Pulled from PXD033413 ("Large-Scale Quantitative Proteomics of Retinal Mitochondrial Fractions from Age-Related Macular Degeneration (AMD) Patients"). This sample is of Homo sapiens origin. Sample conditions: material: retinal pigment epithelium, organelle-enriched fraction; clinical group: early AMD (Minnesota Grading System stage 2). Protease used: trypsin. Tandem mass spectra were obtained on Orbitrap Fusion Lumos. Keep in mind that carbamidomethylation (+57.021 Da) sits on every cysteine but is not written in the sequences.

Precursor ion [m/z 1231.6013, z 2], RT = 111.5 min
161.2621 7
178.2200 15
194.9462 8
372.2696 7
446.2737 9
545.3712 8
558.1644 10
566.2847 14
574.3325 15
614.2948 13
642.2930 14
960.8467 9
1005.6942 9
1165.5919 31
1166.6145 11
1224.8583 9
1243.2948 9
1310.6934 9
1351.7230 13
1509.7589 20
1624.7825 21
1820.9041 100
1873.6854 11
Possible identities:
- AMGPDGLPVDASSVSNNYIQTLGR (90%)
Mods: none; Calculated mass: 2461.1907 Da; Error: -1.1 ppm; Explained intensity: 63%; Cleavages seen: 7 of 23; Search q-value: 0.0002; Organism: Homo sapiens; Measured neutral mass: 2461.188 Da; Order taken from the database: A1-L7, P8-V9, A11-S12, S13-V14, S15-I19, T21-R24
Marked peaks:
m/z 446.2737: y4
m/z 574.3325: y5
m/z 1165.5919: y10
m/z 1351.7230: y12
m/z 1509.7589: y14
m/z 1624.7825: y15
m/z 1820.9041: y17
m/z 642.2930: b7
m/z 614.2948: a7